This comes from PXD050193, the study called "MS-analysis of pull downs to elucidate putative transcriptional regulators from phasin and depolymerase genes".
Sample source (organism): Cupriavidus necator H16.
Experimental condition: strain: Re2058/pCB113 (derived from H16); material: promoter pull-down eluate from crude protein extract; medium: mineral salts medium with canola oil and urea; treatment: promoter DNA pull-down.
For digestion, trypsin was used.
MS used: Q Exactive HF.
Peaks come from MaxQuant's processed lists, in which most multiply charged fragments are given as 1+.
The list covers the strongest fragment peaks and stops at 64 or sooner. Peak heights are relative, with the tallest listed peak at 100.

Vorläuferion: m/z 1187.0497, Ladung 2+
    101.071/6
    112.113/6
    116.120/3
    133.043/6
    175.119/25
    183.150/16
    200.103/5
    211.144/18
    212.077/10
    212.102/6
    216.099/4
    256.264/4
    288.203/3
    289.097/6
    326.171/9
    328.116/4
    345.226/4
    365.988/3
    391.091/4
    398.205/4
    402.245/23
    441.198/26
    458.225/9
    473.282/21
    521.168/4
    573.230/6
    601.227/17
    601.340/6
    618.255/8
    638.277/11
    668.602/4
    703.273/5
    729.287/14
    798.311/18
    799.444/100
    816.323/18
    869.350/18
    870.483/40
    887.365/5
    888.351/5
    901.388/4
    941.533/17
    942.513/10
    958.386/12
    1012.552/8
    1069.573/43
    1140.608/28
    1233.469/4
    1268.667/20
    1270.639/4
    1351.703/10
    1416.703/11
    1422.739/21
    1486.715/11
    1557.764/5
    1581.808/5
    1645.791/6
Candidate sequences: {"[+26.0157]-LADDC[+57.0215]QSAAM[+15.9949]QAGAAAPTQAGGLR": "good"}
Modified residues: an acetaldehyde adduct on the N-terminus, carbamidomethylation on C5 and oxidation on M10
Error: -0.0 ppm
Explained intensity: 80%
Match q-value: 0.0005
Observed mass: 2372.085 Da
Stretches of unproven order: L1-A2, P17-T18
What each peak is:
| m/z | ion |
|---|---|
| 101.071 | Q immonium |
| 112.113 | a1+ |
| 133.043 | C(cam) immonium |
| 175.119 | y1+ |
| 183.150 | a2+ |
| 200.103 | internal QA |
| 211.144 | b2+ |
| 216.099 | internal QS |
| 288.203 | y2+ |
| 289.097 | internal C[+57.0215]Q |
| 326.171 | b3+ |
| 345.226 | y3+ |
| 391.091 | internal DDC[+57.0215] |
| 398.205 | internal APTQ |
| 402.245 | y4+ |
| 441.198 | b4+ |
| 473.282 | y5+ |
| 573.230 | a5+ |
| 601.227 | b5+ |
| 601.340 | y6+ |
| 729.287 | b6+ |
| 798.311 | b7-H2O+ |
| 799.444 | y8+ |
| 816.323 | b7+ |
| 869.350 | b8-H2O+ |
| 870.483 | y9+ |
| 887.365 | b8+ |
| 958.386 | b9+ |
| 1012.552 | y11+ |
| 1069.573 | y12+ |
| 1140.608 | y13+ |
| 1233.469 | b11+ |
| 1268.667 | y14+ |
| 1351.703 | y15-CH4SO+ |
| 1422.739 | y16-CH4SO+ |
| 1557.764 | y17+ |